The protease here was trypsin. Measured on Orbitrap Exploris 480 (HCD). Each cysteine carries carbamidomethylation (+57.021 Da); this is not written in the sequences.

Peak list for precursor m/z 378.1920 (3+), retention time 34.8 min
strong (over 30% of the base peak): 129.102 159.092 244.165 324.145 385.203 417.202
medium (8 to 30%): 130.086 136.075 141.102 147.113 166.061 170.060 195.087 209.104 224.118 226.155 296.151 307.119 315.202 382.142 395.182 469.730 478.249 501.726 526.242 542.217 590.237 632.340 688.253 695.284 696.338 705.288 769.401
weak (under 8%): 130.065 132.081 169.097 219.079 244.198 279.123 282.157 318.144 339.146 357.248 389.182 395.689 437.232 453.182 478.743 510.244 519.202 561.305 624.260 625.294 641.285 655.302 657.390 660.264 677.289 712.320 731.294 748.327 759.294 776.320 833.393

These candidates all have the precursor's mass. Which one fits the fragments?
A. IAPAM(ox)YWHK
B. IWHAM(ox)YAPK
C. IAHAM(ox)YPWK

B, i.e. IWHAM(ox)YAPK. Matched b and y ions per candidate: 2 for A, 9 for B and 2 for C.

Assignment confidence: firm, 99%
Fragment ions: y1 +K = 147.113, y2 +P = 244.165, y3 +A = 315.202, y6 +AM(ox)Y = 696.338, y7 +H = 833.393, y7^2 = 417.202, y8^2 +W = 510.244, b3 +IWH = 437.232, b5 +AM(ox) = 655.302, y1-H2O = 129.102, y1-NH3 = 130.086, y2-H2O = 226.155, y5-CH4SO = 561.305, y6-CH4SO = 632.340, y7-CH4SO = 769.401, y7-CH4SO^2 = 385.203, y8-NH3^2 = 501.726, b2-H2O = 282.157, AM(ox)Y internal = 382.142, WHA internal = 395.182, AM(ox)YA internal = 453.182, HAM(ox)Y internal = 519.202, WHAM(ox) internal = 542.217, immonium Y = 136.075, immonium W = 159.092